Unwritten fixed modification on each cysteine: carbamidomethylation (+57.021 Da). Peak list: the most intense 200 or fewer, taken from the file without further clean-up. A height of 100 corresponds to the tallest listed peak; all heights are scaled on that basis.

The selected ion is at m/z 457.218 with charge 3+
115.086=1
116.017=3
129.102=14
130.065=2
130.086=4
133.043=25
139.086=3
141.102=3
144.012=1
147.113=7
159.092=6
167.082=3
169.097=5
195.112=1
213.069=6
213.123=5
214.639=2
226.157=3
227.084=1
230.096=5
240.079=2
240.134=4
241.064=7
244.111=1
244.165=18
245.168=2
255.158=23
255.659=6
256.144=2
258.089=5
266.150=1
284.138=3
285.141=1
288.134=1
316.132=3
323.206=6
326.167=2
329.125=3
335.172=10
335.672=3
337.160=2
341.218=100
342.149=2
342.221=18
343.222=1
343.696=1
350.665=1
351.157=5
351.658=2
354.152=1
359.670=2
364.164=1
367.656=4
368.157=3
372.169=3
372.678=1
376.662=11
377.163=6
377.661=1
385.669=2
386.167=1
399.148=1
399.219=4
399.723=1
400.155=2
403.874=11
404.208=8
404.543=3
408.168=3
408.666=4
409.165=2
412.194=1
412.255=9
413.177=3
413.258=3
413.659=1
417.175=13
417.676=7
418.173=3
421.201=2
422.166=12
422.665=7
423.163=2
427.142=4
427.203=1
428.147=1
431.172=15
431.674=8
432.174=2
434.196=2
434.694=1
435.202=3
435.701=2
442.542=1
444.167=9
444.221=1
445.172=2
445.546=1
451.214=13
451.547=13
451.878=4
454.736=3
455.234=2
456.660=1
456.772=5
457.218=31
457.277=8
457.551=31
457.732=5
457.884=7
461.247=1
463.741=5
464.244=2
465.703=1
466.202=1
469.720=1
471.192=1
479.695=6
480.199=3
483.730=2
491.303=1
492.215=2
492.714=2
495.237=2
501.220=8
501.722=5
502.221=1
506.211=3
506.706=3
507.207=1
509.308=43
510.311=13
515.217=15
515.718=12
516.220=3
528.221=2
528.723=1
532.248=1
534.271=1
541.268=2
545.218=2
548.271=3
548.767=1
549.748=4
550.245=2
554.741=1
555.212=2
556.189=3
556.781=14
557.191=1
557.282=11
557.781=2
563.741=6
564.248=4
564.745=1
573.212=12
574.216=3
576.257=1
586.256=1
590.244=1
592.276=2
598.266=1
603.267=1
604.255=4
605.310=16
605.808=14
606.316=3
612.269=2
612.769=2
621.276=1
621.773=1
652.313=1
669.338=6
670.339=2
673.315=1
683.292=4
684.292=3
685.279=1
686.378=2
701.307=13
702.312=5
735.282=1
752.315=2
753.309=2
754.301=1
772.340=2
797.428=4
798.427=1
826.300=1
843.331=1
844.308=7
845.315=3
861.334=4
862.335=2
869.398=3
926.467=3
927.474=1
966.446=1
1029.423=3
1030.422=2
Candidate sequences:
1) CPWEKCPAPPK | 99%
Modified residues: only the fixed ones
Calculated mass: 1368.6319 Da
Order not fixed by the main ion series: none
Fragment assignments: 341.22 y(3), 509.31 y(5), 457.55 p³⁺ isotope, 457.22 p³⁺, 133.04 a(1), 255.16 y(5)²⁺, 244.17 y(2), 342.22 y(3) isotope, 605.31 y(10)²⁺, 431.17 b(6)²⁺, 515.22 b(8)²⁺, 129.10 y(1)-H2O, 605.81 y(10)²⁺ isotope, 556.78 y(9)²⁺, 701.31 b(5), 451.55 p-H2O³⁺ isotope, 510.31 y(5) isotope, 451.21 p-H2O³⁺, 422.17 b(6)-H2O²⁺, 573.21 b(4), 515.72 b(8)²⁺ isotope, 557.28 y(9)²⁺ isotope, 403.87 y(10)³⁺, 335.17 y(6)²⁺, 412.26 y(4), 444.17 b(3), 431.67 b(6)²⁺ isotope, 404.21 y(10)³⁺ isotope, 457.88 p³⁺ 2nd isotope, 147.11 y(1), 422.67 b(6)-H2O²⁺ isotope, 844.31 b(6)-NH3, 159.09 imm. W, 669.34 y(6), 479.70 b(7)²⁺, 563.74 b(9)²⁺, 323.21 y(3)-H2O, 255.66 y(5)²⁺ isotope, 702.31 b(5) isotope, 258.09 b(2), 169.10 int. PA, 463.74 y(8)²⁺, 230.10 a(2), 351.16 b(5)²⁺, 451.88 p-H2O³⁺ 2nd isotope, 604.26 int. WEKC, 564.25 b(9)²⁺ isotope, 399.22 y(7)²⁺, 861.33 b(6), 683.29 b(5)-H2O, 130.09 y(1)-NH3, 797.43 y(7), 480.20 b(7)²⁺ isotope, 506.21 b(8)-H2O²⁺, 574.22 b(4) isotope, 454.74 y(8)-H2O²⁺, 284.14 int. PW, 684.29 b(5)-H2O isotope, 141.10 int. PA-CO, 418.17 int. EKC, 926.47 y(8), 516.22 b(8)²⁺ 2nd isotope, 335.67 y(6)²⁺ isotope, 548.27 y(9)-NH3²⁺, 845.32 b(6)-NH3 isotope, 226.16 y(2)-H2O, 329.13 int. CPA, 404.54 y(10)³⁺ 2nd isotope, 1029.42 b(8), 413.26 y(4) isotope, 423.16 b(6)-H2O²⁺ 2nd isotope, 245.17 y(2) isotope, 557.78 y(9)²⁺ 2nd isotope, 464.24 y(8)²⁺ isotope, 256.14 int. PW-CO, 612.27 b(10)²⁺, 670.34 y(6) isotope, 612.77 b(10)²⁺ isotope, 862.34 b(6) isotope, 240.08 b(2)-H2O, 445.17 b(3) isotope, 455.23 y(8)-H2O²⁺ isotope, 1030.42 b(8) isotope, 545.22 a(4), 351.66 b(5)²⁺ isotope, 342.15 b(5)-H2O²⁺, 432.17 b(6)²⁺ 2nd isotope, 927.47 y(8) isotope, 399.72 y(7)²⁺ isotope, 652.31 y(6)-NH3, 554.74 b(9)-H2O²⁺, 564.75 b(9)²⁺ 2nd isotope, 843.33 b(6)-H2O, 285.14 int. PW isotope, 798.43 y(7) isotope, 195.11 int. PP, 343.22 y(3) 2nd isotope, 444.22 int. WEK, 266.15 int. PAP, 603.27 b(10)-H2O²⁺, 673.32 a(5)

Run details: The sample: run type: standard. Fragmentation technique: HCD. No biological sample was used; the peptides were synthesised.